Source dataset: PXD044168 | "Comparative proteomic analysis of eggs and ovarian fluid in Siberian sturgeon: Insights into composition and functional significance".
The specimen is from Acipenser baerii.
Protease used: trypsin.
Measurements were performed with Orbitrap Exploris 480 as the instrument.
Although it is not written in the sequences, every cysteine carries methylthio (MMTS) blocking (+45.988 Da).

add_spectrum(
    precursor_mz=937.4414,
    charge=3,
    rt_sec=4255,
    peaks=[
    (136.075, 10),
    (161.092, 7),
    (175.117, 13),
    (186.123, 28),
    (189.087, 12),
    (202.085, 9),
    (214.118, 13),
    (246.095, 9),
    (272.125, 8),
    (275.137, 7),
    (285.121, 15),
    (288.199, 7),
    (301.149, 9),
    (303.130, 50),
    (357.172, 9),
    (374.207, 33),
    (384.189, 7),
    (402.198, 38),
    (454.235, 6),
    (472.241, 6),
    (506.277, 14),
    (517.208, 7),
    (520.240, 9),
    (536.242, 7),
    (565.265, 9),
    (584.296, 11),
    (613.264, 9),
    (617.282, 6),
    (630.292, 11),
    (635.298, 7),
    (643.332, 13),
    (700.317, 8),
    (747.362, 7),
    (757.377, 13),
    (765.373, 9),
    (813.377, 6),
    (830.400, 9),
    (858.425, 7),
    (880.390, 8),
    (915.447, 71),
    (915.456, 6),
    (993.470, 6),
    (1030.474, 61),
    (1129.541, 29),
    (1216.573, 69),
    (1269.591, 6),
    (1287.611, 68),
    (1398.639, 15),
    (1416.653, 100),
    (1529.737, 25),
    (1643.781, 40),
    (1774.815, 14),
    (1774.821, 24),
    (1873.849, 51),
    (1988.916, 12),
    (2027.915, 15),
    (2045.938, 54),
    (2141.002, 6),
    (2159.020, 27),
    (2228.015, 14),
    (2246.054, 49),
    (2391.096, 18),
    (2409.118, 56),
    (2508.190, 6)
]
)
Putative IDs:
- TSNVYSLGDVMNIEASVDGTNHMSLR (0.99)
Modifications: none | Theoretical neutral mass: 2809.3011 Da | Precursor mass error: +0.5 ppm | Backbone bonds with an ion: 22 of 25 | From protein: Zona pellucida sperm-binding protein 3 (A0A345CI04) | Observed mass: 2809.302 Da | Order not shown by the fragments: T1-S2, D9-V10, M23-S24
Assigned peaks: {"y(1)": 175.117, "y(2)": 288.199, "y(4)": 506.277, "y(5)": 643.332, "y(6)": 757.377, "y(7)": 858.425, "y(8)": 915.447, "y(9)": 1030.474, "y(10)": 1129.541, "y(11)": 1216.573, "y(12)": 1287.611, "y(13)": 1416.653, "y(14)": 1529.737, "y(15)": 1643.781, "y(16)": 1774.821, "y(18)": 1988.916, "y(19)": 2045.938, "y(20)": 2159.020, "y(21)": 2246.054, "y(22)": 2409.118, "y(23)": 2508.190, "b(2)": 189.087, "b(3)": 303.130, "b(4)": 402.198, "b(5)": 565.265, "b(7)": 765.373, "y(12)-H2O": 1269.591, "y(12)-H2O^2+": 635.298, "y(13)-H2O": 1398.639, "y(13)-NH3^2+": 700.317, "y(19)-H2O": 2027.915, "y(20)-H2O": 2141.002, "y(22)-H2O": 2391.096, "b(3)-H2O": 285.121, "b(4)-H2O": 384.189, "b(7)-H2O": 747.362, "a(2)": 161.092, "a(3)": 275.137, "internal NV-CO": 186.123, "internal NV": 214.118, "internal GDV": 272.125, "internal SNV": 301.149, "imm(Y)": 136.075}